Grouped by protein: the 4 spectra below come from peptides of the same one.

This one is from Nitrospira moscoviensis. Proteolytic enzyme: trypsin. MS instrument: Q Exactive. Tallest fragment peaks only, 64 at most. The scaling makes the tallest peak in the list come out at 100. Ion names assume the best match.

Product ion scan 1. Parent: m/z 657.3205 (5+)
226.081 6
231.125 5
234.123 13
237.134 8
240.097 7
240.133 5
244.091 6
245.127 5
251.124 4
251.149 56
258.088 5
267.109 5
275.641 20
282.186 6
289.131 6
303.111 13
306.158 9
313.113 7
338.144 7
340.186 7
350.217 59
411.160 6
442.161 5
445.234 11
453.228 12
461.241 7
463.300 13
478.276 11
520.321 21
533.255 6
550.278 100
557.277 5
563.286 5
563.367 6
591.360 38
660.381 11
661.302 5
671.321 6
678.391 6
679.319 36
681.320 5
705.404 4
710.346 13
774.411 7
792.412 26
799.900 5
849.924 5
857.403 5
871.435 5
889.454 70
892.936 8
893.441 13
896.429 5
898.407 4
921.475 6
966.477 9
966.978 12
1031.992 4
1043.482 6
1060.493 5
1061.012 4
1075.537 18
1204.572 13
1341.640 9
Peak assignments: 550.28: y4 | 889.45: y7 | 350.22: b3 | 251.15: b2 | 591.36: b6 | 679.32: y5 | 792.41: y6 | 520.32: b5 | 275.64: y4++ | 1075.54: y8 | 463.30: b4 | 1204.57: y9 | 893.44: y14++ isotope | 303.11: int(NGM) | 966.98: y15++ isotope | 453.23: y3 | 445.23: y7++ | 660.38: b7-H2O | 966.48: y15++ | 306.16: y2 | 1341.64: y10 | 892.94: y14++ | 237.13: int(HV) | 461.24: b9++ | 340.19: int(PIE) | 671.32: y10++ | 921.48: b9 | 563.37: a6 | 244.09: int(NE) | 533.26: y4-NH3 | 678.39: b7 | 226.08: int(NE-H2O) | 289.13: y2-NH3 | 1060.49: y17++ | 661.30: y5-H2O | 799.90: y12++ | 871.44: y7-H2O | 267.11: int(HE) | 245.13: int(PF) | 1031.99: y16++
Assignment: IHVIGASNEQNGMFSVEKHEWPIEPFMR (99%)

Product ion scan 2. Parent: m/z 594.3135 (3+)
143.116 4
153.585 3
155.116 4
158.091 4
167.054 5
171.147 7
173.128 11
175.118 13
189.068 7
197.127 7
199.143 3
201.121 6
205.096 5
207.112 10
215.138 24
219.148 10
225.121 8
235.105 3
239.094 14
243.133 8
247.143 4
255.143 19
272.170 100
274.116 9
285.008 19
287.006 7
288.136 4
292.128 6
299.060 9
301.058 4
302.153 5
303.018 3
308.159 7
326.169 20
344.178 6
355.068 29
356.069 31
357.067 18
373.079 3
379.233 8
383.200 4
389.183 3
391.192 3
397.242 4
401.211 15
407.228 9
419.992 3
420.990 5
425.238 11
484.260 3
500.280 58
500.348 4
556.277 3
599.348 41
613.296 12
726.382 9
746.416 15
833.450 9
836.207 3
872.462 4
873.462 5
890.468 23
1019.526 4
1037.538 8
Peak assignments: 272.17: y2 | 500.28: y4 | 599.35: y5 | 215.14: a2 | 890.47: y8 | 326.17: b3-H2O | 255.14: y2-NH3 | 401.21: y3 | 746.42: y6 | 175.12: y1 | 613.30: b6-H2O | 173.13: int(TV-CO) | 425.24: b4-H2O | 207.11: int(SF-CO) | 219.15: int(FV-CO) | 833.45: y7 | 274.12: int(FGS-H2O) | 726.38: b7-H2O | 1037.54: y9 | 243.13: b2 | 225.12: b2-H2O | 189.07: int(MG) | 171.15: int(VV-CO) | 292.13: int(FGS) | 344.18: b3 | 201.12: int(TV) | 302.15: int(MGL) | 205.10: int(FG) | 247.14: int(FV) | 383.20: y3-H2O | 288.14: int(VMG) | 158.09: y1-NH3 | 872.46: y8-H2O | 1019.53: y9-H2O | 391.19: int(GSFV) | 199.14: int(VV) | 235.11: int(SF) | 556.28: b5-H2O | 389.18: int(TVMG)
Assignment: ELTVMGLFGSFVVEPR (99%)

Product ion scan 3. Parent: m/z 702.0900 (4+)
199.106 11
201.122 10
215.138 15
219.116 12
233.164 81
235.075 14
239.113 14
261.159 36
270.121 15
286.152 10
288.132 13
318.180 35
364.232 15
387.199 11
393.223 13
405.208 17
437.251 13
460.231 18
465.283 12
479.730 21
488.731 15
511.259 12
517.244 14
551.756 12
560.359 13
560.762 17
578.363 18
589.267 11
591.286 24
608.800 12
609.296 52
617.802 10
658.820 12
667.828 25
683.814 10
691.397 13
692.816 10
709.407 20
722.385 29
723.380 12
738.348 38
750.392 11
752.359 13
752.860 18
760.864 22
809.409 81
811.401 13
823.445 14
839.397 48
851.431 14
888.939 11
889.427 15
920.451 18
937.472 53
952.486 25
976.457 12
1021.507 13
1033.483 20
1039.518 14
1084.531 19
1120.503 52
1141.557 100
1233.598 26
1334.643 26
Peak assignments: 1120.50: y9 | 839.40: y6 | 738.35: y5 | 1233.60: y10 | 1334.64: y11 | 952.49: b8 | 667.83: y11++ | 591.29: y4 | 760.86: y12++ | 479.73: y7-H2O++ | 1033.48: y8 | 709.41: b6 | 578.36: b5 | 752.86: y12-NH3++ isotope | 560.76: y9++ | 405.21: y3 | 270.12: int(WT-H2O) | 364.23: b3 | 488.73: y7++ | 215.14: int(TL) | 823.45: b7 | 517.24: y8++ | 1039.52: b9 | 235.08: int(SM(+15.99)) | 239.11: int(HT) | 752.36: y12-NH3++ | 1021.51: b9-H2O | 560.36: b5-H2O | 288.13: int(WT) | 691.40: b6-H2O | 658.82: y11-H2O++ | 976.46: y7 | 511.26: b9-H2O++ | 551.76: y9-H2O++ | 465.28: b4 | 387.20: y3-H2O | 286.15: y2-H2O | 201.12: int(LS)
Assignment: LLHTLMNESM(+15.99)VWTLSGHTFWTER (99%)

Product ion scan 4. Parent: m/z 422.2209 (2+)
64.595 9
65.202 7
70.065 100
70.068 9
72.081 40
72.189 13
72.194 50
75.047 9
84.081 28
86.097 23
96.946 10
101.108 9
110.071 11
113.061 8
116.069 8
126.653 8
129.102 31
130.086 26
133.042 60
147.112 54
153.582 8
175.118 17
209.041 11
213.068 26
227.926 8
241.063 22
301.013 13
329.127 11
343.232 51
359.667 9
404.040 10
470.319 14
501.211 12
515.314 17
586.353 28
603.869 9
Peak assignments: 70.07: imm(P) | 133.04: a1 | 147.11: y1 | 343.23: y3 | 72.08: imm(V) | 129.10: y1-H2O | 586.35: y6 | 84.08: imm(K-NH3) | 130.09: y1-NH3 | 515.31: y5 | 501.21: b5 | 329.13: b3 | 101.11: imm(K)
Assignment: C(+57.02)PATAPVK (99%)

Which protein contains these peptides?
Plastocyanin-like domain-containing protein (NITMOv2_3660, A0A0K2GHG0).